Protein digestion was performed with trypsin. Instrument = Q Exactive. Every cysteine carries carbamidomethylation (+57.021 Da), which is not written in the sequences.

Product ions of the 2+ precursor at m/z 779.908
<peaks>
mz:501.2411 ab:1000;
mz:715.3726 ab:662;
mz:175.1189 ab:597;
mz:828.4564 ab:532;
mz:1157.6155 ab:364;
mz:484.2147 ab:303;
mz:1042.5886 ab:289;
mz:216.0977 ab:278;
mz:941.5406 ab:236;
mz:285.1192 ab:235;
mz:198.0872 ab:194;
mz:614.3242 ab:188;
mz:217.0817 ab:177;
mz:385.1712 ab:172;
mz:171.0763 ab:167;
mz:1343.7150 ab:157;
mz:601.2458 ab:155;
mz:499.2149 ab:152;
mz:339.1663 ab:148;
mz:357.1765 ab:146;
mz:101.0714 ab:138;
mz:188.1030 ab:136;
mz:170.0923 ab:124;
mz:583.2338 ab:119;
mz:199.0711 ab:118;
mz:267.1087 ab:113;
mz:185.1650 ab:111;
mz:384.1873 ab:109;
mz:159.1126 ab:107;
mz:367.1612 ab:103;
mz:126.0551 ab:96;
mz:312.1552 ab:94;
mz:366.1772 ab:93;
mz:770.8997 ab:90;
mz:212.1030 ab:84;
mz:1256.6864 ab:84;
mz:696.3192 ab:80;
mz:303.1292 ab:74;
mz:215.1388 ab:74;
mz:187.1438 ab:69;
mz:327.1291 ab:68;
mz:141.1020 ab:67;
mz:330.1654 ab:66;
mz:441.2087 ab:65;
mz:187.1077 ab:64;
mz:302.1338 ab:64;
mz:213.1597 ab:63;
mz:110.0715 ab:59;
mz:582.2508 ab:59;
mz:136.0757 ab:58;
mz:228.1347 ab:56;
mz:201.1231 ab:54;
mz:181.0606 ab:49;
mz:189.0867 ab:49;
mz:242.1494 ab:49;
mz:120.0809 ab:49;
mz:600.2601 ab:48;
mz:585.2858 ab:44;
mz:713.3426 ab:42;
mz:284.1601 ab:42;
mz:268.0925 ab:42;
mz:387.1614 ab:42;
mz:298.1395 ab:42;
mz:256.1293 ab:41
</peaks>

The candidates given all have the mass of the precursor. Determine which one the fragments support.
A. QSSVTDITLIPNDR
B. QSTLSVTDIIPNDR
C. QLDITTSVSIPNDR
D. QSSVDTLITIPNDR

Candidate D. The b and y ions that match come to 10 for A, 5 for B, 5 for C and 12 for D.

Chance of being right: 99%
Assigned peaks:
101.07 a(1)
159.11 internal SV-CO
175.12 y(1)
187.11 internal SV
187.14 internal TL-CO
188.10 a(2)
189.09 internal DT-CO
198.09 b(2)-H2O
199.07 b(2)-NH3
212.10 internal PN
215.14 internal TL
216.10 b(2)
217.08 internal DT
285.12 b(3)-H2O
302.13 internal SVD
303.13 b(3)
312.16 internal DTL-H2O
327.13 internal PND
330.17 internal DTL
384.19 b(4)-H2O
385.17 b(4)-NH3
387.16 y(3)-NH3
484.21 y(4)-NH3
499.21 b(5)-H2O
501.24 y(4)
600.26 b(6)-H2O
601.25 b(6)-NH3
614.32 y(5)
713.34 b(7)-H2O
715.37 y(6)
770.90 prec-H2O 2+
828.46 y(7)
941.54 y(8)
1042.59 y(9)
1157.62 y(10)
1256.69 y(11)
1343.72 y(12)